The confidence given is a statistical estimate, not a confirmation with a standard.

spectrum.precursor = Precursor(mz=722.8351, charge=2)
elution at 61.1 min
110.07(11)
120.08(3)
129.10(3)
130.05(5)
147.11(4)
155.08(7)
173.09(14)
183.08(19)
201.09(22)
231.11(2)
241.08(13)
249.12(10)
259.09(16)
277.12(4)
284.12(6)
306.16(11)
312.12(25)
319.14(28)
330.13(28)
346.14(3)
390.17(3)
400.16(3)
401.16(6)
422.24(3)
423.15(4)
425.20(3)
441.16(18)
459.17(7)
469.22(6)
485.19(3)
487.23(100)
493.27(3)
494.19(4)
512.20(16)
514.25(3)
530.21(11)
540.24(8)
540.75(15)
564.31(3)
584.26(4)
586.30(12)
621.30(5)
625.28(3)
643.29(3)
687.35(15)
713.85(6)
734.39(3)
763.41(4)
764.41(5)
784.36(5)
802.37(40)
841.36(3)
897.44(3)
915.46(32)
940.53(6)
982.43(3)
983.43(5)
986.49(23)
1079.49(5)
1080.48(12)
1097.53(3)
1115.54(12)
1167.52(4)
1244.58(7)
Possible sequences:
#1 EAEEALDTVPAHY, 0.99
Formula: C63H93N15O24; Theoretical neutral mass: 1443.6518 Da; Explained intensity: 77%; Bond coverage: 10 of 12; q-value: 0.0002
Labelled peaks: 487.23 is y4 | 802.37 is y7 | 915.46 is y8 | 319.14 is y2 | 330.13 is b3 | 312.12 is b3-H2O | 986.49 is y9 | 201.09 is b2 | 183.08 is b2-H2O | 441.16 is b4-H2O | 259.09 is int EE | 512.20 is b5-H2O | 687.35 is y6 | 173.09 is a2 | 241.08 is int EE-H2O | 1115.54 is y10 | 586.30 is y5 | 306.16 is int PAH | 110.07 is imm. H | 530.21 is b5 | 459.17 is b4 | 1244.58 is y11 | 469.22 is y4-H2O | 401.16 is int AEEA | 784.36 is y7-H2O | 390.17 is y3 | 897.44 is y8-H2O | 643.29 is b6 | 625.28 is b6-H2O | 841.36 is b8-H2O | 1097.53 is y10-H2O

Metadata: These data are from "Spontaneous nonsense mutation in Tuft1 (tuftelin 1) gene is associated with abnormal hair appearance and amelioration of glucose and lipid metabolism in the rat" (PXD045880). Sample: Rattus norvegicus. Liver powder solubilised in 1% SDS, reduced with TCEP, alkylated with MMTS, SP4 cleanup, Lys-C/trypsin digestion, C18 desalting; 50 cm C18 nanoLC, 120 min gradient, Orbitrap Exploris 480 DDA with FAIMS (-40/-60 V). Sample details: strain: BXH6 recombinant inbred; material: liver; genotype: Tuft1 nonsense mutant. The proteins underwent trypsin digestion. The mass spectrometer used was Orbitrap Exploris 480, with HCD as the fragmentation method.